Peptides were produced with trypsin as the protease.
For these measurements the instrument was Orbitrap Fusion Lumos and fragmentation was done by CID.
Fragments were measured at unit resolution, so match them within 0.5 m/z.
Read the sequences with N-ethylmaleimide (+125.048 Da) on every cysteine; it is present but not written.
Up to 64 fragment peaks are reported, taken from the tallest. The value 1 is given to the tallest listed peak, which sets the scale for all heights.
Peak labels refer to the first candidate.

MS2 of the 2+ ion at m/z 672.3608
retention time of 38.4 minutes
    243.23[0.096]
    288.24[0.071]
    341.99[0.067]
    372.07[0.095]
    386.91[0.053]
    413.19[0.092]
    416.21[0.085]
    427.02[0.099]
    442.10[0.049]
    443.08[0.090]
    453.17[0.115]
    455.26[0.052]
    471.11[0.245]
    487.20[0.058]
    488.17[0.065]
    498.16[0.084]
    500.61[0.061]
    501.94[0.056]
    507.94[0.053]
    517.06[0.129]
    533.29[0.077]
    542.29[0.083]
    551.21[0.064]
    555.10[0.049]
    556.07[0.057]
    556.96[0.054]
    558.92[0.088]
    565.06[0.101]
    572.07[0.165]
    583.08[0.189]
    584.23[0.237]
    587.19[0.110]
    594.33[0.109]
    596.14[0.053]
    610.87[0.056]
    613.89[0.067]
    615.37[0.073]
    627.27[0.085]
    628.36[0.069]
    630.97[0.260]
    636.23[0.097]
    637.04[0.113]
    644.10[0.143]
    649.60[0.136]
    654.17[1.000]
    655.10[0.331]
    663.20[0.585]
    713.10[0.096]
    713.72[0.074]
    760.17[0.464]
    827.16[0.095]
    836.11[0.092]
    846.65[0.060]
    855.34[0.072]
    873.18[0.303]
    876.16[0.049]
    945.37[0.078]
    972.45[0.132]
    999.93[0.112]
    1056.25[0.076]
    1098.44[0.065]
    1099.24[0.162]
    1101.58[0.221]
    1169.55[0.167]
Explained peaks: 288.24 -> y2 +IR, 416.21 -> y3 +Q, 517.06 -> y4 +T, 760.17 -> y6 +EN, 873.18 -> y7 +I, 972.45 -> y8 +V, 1101.58 -> y9 +E, 551.21 -> y9(2+), 243.23 -> b2 +IE, 372.07 -> b3 +E, 471.11 -> b4 +V, 584.23 -> b5 +I, 713.10 -> b6 +E, 827.16 -> b7 +N, 1056.25 -> b9 +TQ, 1169.55 -> b10 +I, 855.34 -> y7-18, 453.17 -> b4-18, 443.08 -> a4, 663.20 -> p-18(2+)
Putative peptide: IEEVIENTQIR
Match confidence: 0.99
Chemical formula: C57H98N16O21 | Precursor mass error: -1.6 ppm | Share of listed intensity explained: 41% | Bond coverage: 9 of 10 | Neutral mass: 1342.707 Da